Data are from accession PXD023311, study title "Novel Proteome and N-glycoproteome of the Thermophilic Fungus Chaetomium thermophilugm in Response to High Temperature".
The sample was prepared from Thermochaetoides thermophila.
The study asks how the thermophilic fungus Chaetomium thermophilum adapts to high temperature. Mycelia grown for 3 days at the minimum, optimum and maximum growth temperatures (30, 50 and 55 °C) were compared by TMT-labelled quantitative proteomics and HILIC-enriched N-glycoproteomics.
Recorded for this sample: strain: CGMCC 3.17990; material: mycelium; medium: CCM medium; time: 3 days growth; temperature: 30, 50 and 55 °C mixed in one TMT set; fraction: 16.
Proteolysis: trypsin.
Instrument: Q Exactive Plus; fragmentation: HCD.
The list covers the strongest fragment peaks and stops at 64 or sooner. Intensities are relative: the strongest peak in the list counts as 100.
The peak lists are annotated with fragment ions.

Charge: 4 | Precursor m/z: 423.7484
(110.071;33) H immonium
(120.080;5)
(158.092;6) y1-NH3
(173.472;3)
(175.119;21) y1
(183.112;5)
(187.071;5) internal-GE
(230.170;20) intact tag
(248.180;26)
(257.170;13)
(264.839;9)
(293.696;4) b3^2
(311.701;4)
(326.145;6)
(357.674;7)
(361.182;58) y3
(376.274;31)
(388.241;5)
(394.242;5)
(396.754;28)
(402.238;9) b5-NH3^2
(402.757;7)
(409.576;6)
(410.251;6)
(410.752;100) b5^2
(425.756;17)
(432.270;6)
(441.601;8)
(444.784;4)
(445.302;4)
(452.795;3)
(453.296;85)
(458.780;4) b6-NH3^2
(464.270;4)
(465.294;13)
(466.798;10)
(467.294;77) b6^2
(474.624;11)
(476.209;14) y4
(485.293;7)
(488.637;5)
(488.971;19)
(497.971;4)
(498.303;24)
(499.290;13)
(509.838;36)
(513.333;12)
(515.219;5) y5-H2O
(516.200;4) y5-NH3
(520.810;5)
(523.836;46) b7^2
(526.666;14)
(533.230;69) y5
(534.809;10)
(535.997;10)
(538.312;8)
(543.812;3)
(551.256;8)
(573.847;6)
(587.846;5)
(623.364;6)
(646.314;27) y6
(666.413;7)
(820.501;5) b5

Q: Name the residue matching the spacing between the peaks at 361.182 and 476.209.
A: The spacing of 115.027 matches aspartate (D), whose residue mass is 115.027.

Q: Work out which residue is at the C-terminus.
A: It is arginine (R).

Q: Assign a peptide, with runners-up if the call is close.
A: [TMT6plex]-LSRPHLLLGDGER (0.99)

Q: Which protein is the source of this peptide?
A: Mitochondrial exoribonuclease II-like protein (CTHT_0059740, G0SEU5, Chaetomium thermophilum), residues 318 to 330.

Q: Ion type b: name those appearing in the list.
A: b3, b5, b6 and b7.

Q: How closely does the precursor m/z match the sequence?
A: From the calculated m/z, 423.7493, an error of -2.2 ppm follows.